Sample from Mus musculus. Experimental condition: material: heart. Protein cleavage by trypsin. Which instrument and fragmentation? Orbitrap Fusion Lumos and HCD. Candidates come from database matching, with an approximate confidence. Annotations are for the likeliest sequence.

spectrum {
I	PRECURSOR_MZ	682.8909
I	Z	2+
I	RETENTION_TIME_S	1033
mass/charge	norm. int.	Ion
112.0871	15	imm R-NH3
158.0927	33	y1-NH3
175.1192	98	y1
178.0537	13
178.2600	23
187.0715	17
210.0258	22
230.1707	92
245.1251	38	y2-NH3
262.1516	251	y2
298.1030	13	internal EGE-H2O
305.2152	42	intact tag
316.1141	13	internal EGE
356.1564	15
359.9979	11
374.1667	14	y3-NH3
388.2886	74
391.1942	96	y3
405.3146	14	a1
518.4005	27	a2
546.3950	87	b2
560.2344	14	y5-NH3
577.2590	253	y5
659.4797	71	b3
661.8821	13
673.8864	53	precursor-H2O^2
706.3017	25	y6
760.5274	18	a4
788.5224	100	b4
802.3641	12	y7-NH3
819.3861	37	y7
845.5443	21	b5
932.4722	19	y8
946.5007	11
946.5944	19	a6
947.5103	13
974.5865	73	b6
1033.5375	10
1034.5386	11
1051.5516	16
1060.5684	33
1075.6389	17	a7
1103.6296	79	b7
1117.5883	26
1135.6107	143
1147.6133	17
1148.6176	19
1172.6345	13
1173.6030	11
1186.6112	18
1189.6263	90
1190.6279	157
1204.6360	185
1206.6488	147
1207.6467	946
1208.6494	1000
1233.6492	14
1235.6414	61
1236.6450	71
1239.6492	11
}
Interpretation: (tmtpro)-KLLEGEESR
Certainty: 60%
Other candidates: K(tmtpro)LLEGEESR [40%]
Neutral mass: 1363.767 Da